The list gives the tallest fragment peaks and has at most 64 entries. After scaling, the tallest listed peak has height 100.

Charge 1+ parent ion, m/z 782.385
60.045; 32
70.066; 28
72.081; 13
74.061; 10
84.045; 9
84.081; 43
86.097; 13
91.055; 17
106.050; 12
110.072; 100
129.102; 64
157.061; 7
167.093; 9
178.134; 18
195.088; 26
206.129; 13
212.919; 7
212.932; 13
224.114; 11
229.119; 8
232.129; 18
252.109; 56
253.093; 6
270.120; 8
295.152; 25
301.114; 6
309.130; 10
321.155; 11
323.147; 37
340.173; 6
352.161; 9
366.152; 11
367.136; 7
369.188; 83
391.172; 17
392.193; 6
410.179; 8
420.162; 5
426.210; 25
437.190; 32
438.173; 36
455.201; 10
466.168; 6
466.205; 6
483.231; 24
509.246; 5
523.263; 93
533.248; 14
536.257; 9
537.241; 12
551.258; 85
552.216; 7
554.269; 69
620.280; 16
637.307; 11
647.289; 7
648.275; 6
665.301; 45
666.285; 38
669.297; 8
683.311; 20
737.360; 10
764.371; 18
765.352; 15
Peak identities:
| m/z | ion |
|---|---|
| 232.129 | y2 +NV |
| 369.188 | y3 +H |
| 426.210 | y4 +G |
| 483.231 | y5 +G |
| 554.269 | y6 +A |
| 669.297 | y7 +D |
| 229.119 | b2 +LD |
| 551.258 | b6 |
| 665.301 | b7 +N |
| 466.205 | y5-NH3 |
| 537.241 | y6-NH3 |
| 533.248 | b6-H2O |
| 647.289 | b7-H2O |
| 648.275 | b7-NH3 |
| 523.263 | a6 |
| 637.307 | a7 |
| 764.371 | p-H2O |
| 765.352 | p-NH3 |
| 167.093 | int GH-CO |
| 195.088 | int GH |
| 224.114 | int HN-CO |
| 252.109 | int HN |
| 301.114 | int DAGG |
| 309.130 | int GHN |
| 323.147 | int AGGH |
| 366.152 | int GGHN |
| 72.081 | immonium V |
| 86.097 | immonium L/I |
| 110.072 | immonium H |
Putative IDs: {"LDAGGHNV": "high, 99%"}
Theoretical neutral mass: 781.3719 Da; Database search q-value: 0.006; Protein: 26S proteasome non-ATPase regulatory subunit 1 (PSMD1, Q99460); Residues: 737-744; Organism: Homo sapiens; Measured neutral mass: 781.378 Da; Order not fixed by the main ion series: none

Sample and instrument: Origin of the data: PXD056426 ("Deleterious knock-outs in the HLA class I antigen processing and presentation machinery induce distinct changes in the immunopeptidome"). The sample material stems from Homo sapiens. Proteolytic digestion was not part of the sample preparation. Recorded with HCD fragmentation (instrument: Q Exactive HF).